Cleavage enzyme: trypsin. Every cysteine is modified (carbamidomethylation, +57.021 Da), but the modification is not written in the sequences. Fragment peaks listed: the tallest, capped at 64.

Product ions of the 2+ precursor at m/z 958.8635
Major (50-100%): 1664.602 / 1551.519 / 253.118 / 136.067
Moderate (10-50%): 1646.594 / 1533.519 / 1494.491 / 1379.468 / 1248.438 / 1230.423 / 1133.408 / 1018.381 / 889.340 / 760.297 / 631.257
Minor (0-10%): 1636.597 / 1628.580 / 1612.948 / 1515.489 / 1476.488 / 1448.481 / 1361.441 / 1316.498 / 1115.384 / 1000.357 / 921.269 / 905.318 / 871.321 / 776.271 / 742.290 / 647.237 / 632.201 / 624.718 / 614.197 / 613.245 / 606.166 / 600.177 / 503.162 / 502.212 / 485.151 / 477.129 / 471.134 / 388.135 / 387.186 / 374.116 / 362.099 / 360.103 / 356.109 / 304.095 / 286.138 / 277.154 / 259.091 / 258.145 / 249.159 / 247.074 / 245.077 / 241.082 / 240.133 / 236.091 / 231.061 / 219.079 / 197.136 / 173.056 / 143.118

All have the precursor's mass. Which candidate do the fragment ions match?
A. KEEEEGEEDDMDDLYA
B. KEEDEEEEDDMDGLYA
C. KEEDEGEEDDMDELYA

B fits best. Counting the matched b and y ions gives 6 for A, 16 for B and 8 for C.

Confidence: 95%
Peaks accounted for: internal-DG at 173.06, internal-DM-CO at 219.08, internal-DD at 231.06, b(2)-H2O at 240.13, internal-EE-H2O at 241.08, internal-ED at 245.08, internal-DM at 247.07, internal-LY-CO at 249.16, y(2) at 253.12, b(2) at 258.15, internal-EE at 259.09, internal-LY at 277.15, internal-DGL at 286.14, internal-MDG at 304.10, internal-EED-H2O at 356.11, internal-EDD at 360.10, internal-DDM at 362.10, internal-EED at 374.12, b(3) at 387.19, internal-EEE at 388.14, internal-DDMD at 477.13, b(4) at 502.21, internal-EEDE at 503.16, b(5)-H2O at 613.25, b(10)^2 at 624.72, b(5) at 631.26, b(6)-H2O at 742.29, b(6) at 760.30, b(13)^2 at 776.27, b(7)-H2O at 871.32, b(7) at 889.34, b(8)-H2O at 1000.36, b(8) at 1018.38, b(9)-H2O at 1115.38, b(9) at 1133.41, b(10)-H2O at 1230.42, b(10) at 1248.44, b(11) at 1379.47, b(12)-H2O at 1476.49, b(12) at 1494.49, b(13)-H2O at 1533.52, b(13) at 1551.52, b(14)-H2O at 1646.59, b(14) at 1664.60